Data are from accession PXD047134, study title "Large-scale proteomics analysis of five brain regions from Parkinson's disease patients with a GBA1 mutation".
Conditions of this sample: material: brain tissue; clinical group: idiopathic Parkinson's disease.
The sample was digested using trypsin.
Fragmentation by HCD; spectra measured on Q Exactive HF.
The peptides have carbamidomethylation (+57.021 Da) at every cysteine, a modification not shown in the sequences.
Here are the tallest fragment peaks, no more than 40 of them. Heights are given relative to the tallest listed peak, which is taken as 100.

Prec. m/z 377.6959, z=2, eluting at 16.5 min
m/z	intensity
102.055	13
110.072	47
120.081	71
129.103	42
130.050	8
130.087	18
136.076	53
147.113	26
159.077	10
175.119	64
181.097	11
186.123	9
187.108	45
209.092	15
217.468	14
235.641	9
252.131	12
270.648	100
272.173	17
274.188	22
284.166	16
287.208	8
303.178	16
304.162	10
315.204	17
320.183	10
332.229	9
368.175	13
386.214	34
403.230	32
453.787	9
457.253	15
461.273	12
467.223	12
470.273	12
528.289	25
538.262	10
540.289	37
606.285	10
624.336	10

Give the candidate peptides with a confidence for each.
#1 EPAAGPGR (98%)

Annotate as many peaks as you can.
y1 at 175.119; y4 at 386.214; y5 at 457.253; y6 at 528.289; b2-H2O at 209.092; a1 at 102.055

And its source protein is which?
Microtubule-associated protein 6 (MAP6, Q96JE9), residues 94 to 101.

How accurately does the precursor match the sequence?
Taking 377.6958 as the calculated m/z, the error equals +0.4 ppm.